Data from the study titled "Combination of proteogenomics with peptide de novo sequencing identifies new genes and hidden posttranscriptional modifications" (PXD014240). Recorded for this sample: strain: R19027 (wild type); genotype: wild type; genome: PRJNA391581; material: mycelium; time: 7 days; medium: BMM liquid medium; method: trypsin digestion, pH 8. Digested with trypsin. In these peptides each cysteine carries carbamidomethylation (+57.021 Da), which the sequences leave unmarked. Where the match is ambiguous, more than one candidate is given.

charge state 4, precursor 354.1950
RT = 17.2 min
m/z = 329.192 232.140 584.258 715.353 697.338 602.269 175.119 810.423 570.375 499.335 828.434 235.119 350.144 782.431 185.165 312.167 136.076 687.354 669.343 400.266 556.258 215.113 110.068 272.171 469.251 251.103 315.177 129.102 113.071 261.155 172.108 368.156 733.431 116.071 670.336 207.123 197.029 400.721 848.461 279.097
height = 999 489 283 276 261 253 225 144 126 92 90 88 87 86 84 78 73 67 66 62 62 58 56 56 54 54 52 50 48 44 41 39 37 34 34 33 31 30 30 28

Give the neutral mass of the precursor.
It comes to 1412.751 Da, via (m/z − 1.00728) × 4.

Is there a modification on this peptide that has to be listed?
No, none to report.

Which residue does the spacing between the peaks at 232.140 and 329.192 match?
The residue mass of proline (P) is 97.053, which matches the gap of 97.052.

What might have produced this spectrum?
ETHPHIIVGTPGR [0.99]

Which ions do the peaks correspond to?
175.119 → y1+
207.123 → internal HP-CO
215.113 → y2-NH3+
232.140 → y2+
235.119 → internal HP
312.167 → y3-NH3+
329.192 → y3+
350.144 → b3-H2O+
368.156 → b3+
469.251 → y5-H2O+
584.258 → b5-H2O+
602.269 → b5+
687.354 → a6+
697.338 → b6-H2O+
715.353 → b6+
810.423 → b7-H2O+
828.434 → b7+
Likely also present: VIDYAVKPR [z=3] - y2+ 272.171, y3+ 400.266, y4+ 499.335, y5+ 570.375, y6+ 733.431, y7+ 848.461